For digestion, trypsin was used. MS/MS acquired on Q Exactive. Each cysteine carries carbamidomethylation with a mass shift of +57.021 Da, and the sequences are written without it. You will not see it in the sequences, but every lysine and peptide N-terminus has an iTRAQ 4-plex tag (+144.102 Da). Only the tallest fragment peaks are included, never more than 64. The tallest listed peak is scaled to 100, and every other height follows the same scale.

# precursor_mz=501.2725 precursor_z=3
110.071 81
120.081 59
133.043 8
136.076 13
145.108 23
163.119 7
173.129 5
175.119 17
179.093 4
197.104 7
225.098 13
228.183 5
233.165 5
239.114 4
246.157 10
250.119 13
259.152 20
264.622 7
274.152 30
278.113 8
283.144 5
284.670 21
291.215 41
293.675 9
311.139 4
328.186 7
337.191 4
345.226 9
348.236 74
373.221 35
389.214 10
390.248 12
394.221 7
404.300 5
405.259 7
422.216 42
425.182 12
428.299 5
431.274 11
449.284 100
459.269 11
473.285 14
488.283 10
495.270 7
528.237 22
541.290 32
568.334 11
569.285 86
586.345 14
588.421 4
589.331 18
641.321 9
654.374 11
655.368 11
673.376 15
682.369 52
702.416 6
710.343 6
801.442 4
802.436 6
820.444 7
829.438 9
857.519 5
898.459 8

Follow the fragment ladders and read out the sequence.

The precursor m/z of 501.2725 at charge 3+ translates to a neutral mass of 1500.796 Da.

With water plus a proton (19.018) as the starting point, the y ladder from the C-terminus reads:
y1 291.215: +272.197 = K(+144.10)
y2 348.236: +57.021 = G
y3 449.284: +101.048 = T
y4 586.345: +137.061 = H
y5 673.376: +87.031 = S
y6 820.444: +147.068 = F
MH+ - last y ion: 681.36 = a stretch of undetermined residues

Beginning at a proton (1.007), read the b ions from the N-terminus:
b1 259.152: +258.145 = N with the terminal +144.10
b2 422.216: +163.064 = Y
b3 569.285: +147.069 = F
b4 682.369: +113.084 = L/I
b5 829.438: +147.069 = F

The peptide assignment is NYFLFSHTGK, for which the calculated mass is 1500.797 Da. The steps do not tell L from I, so the letters chosen there are not shown by the ladders.

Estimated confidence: very strong, 99%
Marked peaks: y1 = 291.22, y2 = 348.24, y3 = 449.28, y4 = 586.35, y4++ = 293.68, y5 = 673.38, y5++ = 337.19, y6 = 820.44, b1 = 259.15, b2 = 422.22, b3 = 569.29, b4 = 682.37, b5 = 829.44, y3-H2O = 431.27, y4-H2O = 568.33, y4-H2O++ = 284.67, y5-H2O = 655.37, y5-H2O++ = 328.19, y6-H2O = 802.44, b6-H2O = 898.46, a2 = 394.22, a3 = 541.29, a4 = 654.37, a5 = 801.44, parent-H2O+++ = 495.27, int. SH-CO = 197.10, int. SH = 225.10, int. HT = 239.11, int. YF-CO = 283.14, int. YF = 311.14, Imm-H = 110.07, Imm-F = 120.08, Imm-Y = 136.08, whole tag = 145.11